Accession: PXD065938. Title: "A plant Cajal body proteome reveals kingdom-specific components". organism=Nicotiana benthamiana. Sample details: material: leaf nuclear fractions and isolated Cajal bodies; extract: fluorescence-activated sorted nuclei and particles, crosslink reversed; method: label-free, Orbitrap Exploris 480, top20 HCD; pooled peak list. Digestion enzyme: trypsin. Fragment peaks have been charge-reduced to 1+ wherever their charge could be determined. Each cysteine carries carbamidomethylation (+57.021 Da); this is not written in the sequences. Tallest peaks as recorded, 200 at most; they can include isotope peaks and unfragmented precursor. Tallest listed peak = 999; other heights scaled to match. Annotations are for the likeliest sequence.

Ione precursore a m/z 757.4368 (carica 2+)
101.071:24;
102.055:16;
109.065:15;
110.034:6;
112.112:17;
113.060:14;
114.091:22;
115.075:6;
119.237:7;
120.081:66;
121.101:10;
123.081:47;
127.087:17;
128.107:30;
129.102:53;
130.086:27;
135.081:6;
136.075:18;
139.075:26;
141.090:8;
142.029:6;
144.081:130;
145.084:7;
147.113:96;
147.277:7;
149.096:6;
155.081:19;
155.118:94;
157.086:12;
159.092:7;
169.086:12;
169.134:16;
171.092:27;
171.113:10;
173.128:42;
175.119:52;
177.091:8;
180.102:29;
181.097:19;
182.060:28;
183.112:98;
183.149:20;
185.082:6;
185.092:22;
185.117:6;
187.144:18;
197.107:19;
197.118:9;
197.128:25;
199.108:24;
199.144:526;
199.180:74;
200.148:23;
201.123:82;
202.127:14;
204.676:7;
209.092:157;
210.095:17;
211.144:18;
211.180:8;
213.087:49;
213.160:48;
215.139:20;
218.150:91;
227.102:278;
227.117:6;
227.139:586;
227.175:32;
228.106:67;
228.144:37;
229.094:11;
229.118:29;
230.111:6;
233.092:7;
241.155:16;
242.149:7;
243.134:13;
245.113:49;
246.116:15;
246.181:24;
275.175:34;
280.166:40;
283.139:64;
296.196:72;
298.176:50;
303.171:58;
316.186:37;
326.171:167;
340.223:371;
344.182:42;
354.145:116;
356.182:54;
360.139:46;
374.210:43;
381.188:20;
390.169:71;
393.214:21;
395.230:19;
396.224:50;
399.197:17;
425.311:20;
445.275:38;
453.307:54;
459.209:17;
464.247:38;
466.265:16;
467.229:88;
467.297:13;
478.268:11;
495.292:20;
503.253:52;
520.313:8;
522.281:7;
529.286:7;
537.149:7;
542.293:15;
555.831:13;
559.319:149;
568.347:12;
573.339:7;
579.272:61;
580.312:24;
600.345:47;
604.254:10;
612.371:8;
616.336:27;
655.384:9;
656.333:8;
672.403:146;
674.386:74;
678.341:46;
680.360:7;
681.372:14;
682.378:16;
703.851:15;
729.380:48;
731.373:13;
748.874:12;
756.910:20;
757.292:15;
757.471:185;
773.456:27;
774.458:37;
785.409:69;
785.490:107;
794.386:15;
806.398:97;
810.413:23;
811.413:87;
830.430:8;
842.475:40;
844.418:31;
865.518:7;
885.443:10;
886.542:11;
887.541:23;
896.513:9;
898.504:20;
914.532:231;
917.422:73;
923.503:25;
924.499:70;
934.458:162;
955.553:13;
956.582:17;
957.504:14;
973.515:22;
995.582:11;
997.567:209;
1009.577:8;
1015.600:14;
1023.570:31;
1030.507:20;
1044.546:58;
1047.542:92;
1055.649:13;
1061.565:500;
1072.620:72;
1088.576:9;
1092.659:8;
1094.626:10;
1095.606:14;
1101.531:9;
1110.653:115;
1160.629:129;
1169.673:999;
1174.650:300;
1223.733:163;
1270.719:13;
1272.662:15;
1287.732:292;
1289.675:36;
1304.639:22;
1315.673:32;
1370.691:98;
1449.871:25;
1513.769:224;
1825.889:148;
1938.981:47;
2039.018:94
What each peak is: y1 +K = 147.113 | y2 +A = 218.150 | y4 +NI = 445.275 | y5 +N = 559.319 | y6 +I = 672.403 | y7 +L = 785.490 | y8 +E = 914.532 | y9 +M(ox) = 1061.565 | y10 +I = 1174.650 | y11 +L = 1287.732 | b2 +(+26)-TV = 227.139 | b3 +L = 340.223 | b4 +I = 453.307 | b5 +M(ox) = 600.345 | b6 +E = 729.380 | b7 +L = 842.475 | b8 +I = 955.553 | y1-H2O = 129.102 | y1-NH3 = 130.086 | y2-NH3 = 201.123 | y5-NH3 = 542.293 | y8-H2O = 896.513 | y9-CH4SO = 997.567 | y9-NH3 = 1044.546 | y9-H2O++ = 522.281 | y10-CH4SO = 1110.653 | y11-CH4SO = 1223.733 | a2 = 199.144 | a4 = 425.311 | int. LIM(ox) = 374.210 | int. IM(ox)E = 390.169 | int. LIM(ox)E = 503.253 | immonium E = 102.055 | a2 13C = 200.148 | y2-NH3 13C = 202.127 | b2 13C = 228.144
Peptide: (+26)-TVLIM(ox)ELINNIAK (good)
Calculated monoisotopic mass: 1512.8586 Da | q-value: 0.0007 | Order not shown by the fragments: T1-V2, N10-I11